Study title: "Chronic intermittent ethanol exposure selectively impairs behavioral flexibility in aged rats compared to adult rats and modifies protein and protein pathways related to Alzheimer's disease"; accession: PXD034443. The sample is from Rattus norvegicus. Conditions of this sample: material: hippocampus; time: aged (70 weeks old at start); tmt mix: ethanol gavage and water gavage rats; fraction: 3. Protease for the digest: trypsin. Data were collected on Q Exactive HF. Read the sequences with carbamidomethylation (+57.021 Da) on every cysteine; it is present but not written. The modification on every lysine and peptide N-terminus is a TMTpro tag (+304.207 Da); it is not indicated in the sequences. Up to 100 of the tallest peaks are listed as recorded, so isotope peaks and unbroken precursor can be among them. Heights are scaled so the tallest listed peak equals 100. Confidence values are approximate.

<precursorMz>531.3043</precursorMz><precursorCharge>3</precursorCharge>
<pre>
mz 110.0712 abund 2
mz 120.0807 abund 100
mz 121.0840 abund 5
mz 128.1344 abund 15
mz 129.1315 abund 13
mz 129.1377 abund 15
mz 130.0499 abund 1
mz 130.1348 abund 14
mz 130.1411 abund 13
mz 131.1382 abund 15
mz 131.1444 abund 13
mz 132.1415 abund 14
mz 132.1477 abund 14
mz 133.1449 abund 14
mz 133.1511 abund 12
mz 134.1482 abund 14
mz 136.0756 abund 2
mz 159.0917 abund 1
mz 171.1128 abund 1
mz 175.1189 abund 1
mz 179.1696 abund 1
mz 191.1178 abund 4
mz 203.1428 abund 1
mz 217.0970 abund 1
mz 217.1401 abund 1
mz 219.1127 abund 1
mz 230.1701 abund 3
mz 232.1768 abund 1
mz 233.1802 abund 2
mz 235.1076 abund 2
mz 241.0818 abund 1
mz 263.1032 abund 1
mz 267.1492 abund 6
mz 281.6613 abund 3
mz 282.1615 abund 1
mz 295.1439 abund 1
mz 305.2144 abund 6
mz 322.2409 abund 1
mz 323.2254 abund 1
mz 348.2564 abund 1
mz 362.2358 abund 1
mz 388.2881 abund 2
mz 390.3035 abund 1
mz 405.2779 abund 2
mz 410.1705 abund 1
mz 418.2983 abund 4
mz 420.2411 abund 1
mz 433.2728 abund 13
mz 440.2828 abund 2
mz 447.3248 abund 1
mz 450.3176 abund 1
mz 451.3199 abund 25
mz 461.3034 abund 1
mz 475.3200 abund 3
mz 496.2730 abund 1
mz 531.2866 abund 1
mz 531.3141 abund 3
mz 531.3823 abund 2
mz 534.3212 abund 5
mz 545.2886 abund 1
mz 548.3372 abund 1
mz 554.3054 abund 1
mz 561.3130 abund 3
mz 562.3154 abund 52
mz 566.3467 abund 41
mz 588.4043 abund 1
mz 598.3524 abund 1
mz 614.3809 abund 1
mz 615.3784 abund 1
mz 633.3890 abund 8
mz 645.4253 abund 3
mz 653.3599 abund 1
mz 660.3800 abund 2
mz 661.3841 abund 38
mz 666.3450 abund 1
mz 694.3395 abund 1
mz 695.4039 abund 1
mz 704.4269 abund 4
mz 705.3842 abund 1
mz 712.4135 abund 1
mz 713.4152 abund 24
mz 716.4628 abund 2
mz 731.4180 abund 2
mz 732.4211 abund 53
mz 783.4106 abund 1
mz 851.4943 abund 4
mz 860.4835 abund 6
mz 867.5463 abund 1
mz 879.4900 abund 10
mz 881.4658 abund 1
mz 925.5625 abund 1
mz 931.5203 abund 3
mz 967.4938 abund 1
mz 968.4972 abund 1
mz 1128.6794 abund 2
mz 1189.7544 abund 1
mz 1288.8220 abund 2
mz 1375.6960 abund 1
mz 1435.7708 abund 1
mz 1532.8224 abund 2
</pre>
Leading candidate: QEVAFFDK (high, 99%)
Modifications: only the fixed ones | Theoretical neutral mass: 1590.8903 Da | Matched intensity: 88% | Cleavages seen: 7 of 7 | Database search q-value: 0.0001 | Residues the ladder does not order: none
Matched peaks:
| m/z | ion |
|---|---|
| 120.08 | imm F |
| 121.08 | imm F 13C |
| 128.13 | reporter ion |
| 129.13 | reporter ion |
| 129.14 | reporter ion |
| 130.13 | reporter ion |
| 130.14 | reporter ion |
| 131.14 | reporter ion |
| 131.14 | reporter ion |
| 132.14 | reporter ion |
| 132.15 | reporter ion |
| 133.14 | reporter ion |
| 133.15 | reporter ion |
| 134.15 | reporter ion |
| 171.11 | internal VA |
| 191.12 | internal AF-CO |
| 219.11 | internal AF |
| 235.11 | internal FD-CO |
| 263.10 | internal FD |
| 267.15 | internal FF-CO |
| 295.14 | internal FF |
| 305.21 | tag ion |
| 405.28 | a1 |
| 410.17 | internal FFD |
| 433.27 | b1 |
| 451.32 | y1 |
| 534.32 | a2 |
| 545.29 | b2-NH3 |
| 548.34 | y2-H2O |
| 562.32 | b2 |
| 566.35 | y2 |
| 633.39 | a3 |
| 661.38 | b3 |
| 695.40 | y3-H2O |
| 704.43 | a4 |
| 713.42 | y3 |
| 732.42 | b4 |
| 851.49 | a5 |
| 860.48 | y4 |
| 879.49 | b5 |
| 931.52 | y5 |